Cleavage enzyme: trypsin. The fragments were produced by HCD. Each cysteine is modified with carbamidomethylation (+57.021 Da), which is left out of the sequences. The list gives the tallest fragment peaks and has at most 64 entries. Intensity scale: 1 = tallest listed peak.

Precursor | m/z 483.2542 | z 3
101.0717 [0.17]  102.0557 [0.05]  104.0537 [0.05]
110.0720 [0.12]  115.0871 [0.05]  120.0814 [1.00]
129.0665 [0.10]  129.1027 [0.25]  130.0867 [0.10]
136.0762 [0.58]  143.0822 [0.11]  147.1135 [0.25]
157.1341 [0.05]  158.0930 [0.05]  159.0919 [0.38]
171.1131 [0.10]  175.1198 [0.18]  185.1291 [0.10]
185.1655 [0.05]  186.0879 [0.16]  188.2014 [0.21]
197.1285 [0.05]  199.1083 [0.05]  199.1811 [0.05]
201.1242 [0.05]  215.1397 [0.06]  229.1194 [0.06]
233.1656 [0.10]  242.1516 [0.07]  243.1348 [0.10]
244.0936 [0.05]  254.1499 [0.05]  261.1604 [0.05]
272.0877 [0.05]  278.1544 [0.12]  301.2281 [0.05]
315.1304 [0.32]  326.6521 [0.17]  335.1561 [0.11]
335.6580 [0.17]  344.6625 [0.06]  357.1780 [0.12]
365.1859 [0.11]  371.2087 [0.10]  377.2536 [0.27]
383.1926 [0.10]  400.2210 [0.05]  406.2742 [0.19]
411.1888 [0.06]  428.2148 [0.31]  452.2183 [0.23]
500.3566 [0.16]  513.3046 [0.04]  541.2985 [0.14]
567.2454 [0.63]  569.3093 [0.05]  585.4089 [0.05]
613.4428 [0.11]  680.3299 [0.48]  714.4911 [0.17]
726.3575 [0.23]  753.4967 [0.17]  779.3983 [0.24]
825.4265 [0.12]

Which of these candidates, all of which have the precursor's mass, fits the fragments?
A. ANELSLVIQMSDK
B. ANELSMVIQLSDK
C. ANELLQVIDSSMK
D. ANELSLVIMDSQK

Answer: C (ANELLQVIDSSMK). b and y ions matched to peaks: 4 for A, 4 for B, 11 for C and 4 for D.

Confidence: 0.99
Fragment matches: imm Q = 101.0717, imm E = 102.0557, imm M = 104.0537, y1-H2O = 129.1027, y1-NH3 = 130.0867, y1 = 147.1135, a2 = 158.0930, b2 = 186.0879, y2 = 278.1544, b3 = 315.1304, internal NEL = 357.1780, y3 = 365.1859, a4 = 400.2210, b4-NH3 = 411.1888, b4 = 428.2148, y4 = 452.2183, a5 = 513.3046, b5 = 541.2985, y5 = 567.2454, y6 = 680.3299, y7 = 779.3983